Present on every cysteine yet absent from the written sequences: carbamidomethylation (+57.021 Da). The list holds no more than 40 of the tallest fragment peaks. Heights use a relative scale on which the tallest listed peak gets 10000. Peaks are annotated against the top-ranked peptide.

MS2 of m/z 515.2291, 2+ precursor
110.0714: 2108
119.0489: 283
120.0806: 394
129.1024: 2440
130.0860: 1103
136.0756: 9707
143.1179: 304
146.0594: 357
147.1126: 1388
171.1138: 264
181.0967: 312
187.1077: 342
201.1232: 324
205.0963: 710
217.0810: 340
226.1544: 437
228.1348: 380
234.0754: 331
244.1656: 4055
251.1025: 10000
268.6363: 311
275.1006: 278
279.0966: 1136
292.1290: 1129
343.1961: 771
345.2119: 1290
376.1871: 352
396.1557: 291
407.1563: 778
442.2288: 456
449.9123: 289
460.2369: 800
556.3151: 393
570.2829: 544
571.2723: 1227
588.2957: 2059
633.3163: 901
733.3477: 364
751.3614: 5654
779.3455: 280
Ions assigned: a2 = 251.10, immonium Y = 136.08, y6 = 751.36, y2 = 244.17, y1-H2O = 129.10, y5 = 588.30, y1 = 147.11, y3 = 345.21, y5-NH3 = 571.27, b2 = 279.10, internal-YQ = 292.13, y1-NH3 = 130.09, y4 = 460.24, internal-YQD = 407.16, y5-H2O = 570.28, y4-H2O = 442.23, y2-H2O = 226.15, y6-H2O = 733.35, y6^2 = 376.19, internal-DT = 217.08
Possible identities:
#1 N[+0.9840]YYQDTPK - 0.99
Monoisotopic mass: 1028.4451 Da; Mass error: -1.4 ppm; Bonds covered: 6 of 7; Order not shown by the fragments: N1-Y2

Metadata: The sample derives from Homo sapiens. The digestion used trypsin. The fragmentation method was HCD.